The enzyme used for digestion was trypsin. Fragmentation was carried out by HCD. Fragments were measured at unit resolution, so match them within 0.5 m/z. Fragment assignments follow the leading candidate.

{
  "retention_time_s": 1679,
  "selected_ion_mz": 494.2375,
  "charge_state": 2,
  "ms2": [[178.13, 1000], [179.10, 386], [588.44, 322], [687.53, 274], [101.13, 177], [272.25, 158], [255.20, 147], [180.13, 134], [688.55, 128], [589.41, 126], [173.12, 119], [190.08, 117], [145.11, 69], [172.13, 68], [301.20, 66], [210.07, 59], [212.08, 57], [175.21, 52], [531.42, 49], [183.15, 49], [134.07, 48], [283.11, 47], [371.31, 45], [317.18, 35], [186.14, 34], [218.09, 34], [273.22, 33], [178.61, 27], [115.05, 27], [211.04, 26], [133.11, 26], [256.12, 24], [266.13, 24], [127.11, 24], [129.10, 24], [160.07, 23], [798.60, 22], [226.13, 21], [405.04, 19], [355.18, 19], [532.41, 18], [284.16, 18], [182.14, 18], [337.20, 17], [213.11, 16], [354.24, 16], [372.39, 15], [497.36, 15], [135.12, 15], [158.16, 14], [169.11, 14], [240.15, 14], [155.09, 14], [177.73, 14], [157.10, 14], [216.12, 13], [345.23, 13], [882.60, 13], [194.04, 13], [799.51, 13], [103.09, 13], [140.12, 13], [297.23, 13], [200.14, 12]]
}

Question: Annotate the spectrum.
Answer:
175.21 → y1 +R
272.25 → y2 +P
371.31 → y3 +V
531.42 → y4 +C[+57.0215]
266.13 → y4 2+
588.44 → y5 +G
687.53 → y6 +V
173.12 → b2 +DG
301.20 → b3 +Q
255.20 → y2-NH3
283.11 → b3-H2O
145.11 → a2
372.39 → y3 iso1
532.41 → y4 iso1
589.41 → y5 iso1
688.55 → y6 iso1

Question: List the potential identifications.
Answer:
* DGQVGC[+57.0215]VPR: 99%

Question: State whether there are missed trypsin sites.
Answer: None were missed.

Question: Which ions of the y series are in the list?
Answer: y1, y2, y3, y4, y5 and y6.

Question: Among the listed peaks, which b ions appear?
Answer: b2 and b3.

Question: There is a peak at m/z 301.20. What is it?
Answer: The identity of the m/z 301.20 peak is b3: the first 3 residues (DGQ), charge 1+.